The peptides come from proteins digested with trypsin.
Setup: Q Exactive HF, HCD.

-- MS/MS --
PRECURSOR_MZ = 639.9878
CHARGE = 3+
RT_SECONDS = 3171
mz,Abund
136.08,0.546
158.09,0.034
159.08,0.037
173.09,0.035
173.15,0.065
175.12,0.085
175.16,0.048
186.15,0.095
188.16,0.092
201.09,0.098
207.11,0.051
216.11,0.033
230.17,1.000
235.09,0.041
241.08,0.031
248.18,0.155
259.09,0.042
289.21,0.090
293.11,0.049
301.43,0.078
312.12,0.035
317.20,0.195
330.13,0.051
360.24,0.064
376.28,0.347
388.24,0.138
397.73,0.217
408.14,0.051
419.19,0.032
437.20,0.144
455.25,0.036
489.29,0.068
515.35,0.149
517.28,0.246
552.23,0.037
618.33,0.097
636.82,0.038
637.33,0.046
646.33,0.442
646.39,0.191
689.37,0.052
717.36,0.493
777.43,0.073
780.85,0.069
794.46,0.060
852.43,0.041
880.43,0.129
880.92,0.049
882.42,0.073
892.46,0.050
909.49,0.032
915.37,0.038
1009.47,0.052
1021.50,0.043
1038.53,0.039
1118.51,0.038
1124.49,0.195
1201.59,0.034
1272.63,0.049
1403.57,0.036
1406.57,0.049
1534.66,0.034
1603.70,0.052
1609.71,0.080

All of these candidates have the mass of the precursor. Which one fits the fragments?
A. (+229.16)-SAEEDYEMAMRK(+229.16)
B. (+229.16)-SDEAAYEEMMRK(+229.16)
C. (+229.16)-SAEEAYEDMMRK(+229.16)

C: (+229.16)-SAEEAYEDMMRK(+229.16). Count of matched b and y ions: 7 for A, 5 for B and 17 for C.

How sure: very high
Assigned peaks:
  376.28 y(1)
  794.46 y(4)
  397.73 y(4)++
  909.49 y(5)
  455.25 y(5)++
  1038.53 y(6)
  1201.59 y(7)
  1272.63 y(8)
  636.82 y(8)++
  317.20 b(1)
  388.24 b(2)
  517.28 b(3)
  646.33 b(4)
  717.36 b(5)
  880.43 b(6)
  1009.47 b(7)
  1124.49 b(8)
  515.35 y(2)-NH3
  646.39 y(3)-NH3
  777.43 y(4)-NH3
  892.46 y(5)-NH3
  1021.50 y(6)-NH3
  289.21 a(1)
  360.24 a(2)
  489.29 a(3)
  618.33 a(4)
  689.37 a(5)
  852.43 a(6)
  173.09 int. AE-CO
  201.09 int. AE
  241.08 int. EE-H2O
  259.09 int. EE
  293.11 int. YE
  312.12 int. AEE-H2O
  330.13 int. AEE
  408.14 int. YED
  419.19 int. MMR
  136.08 imm. Y
  230.17 intact tag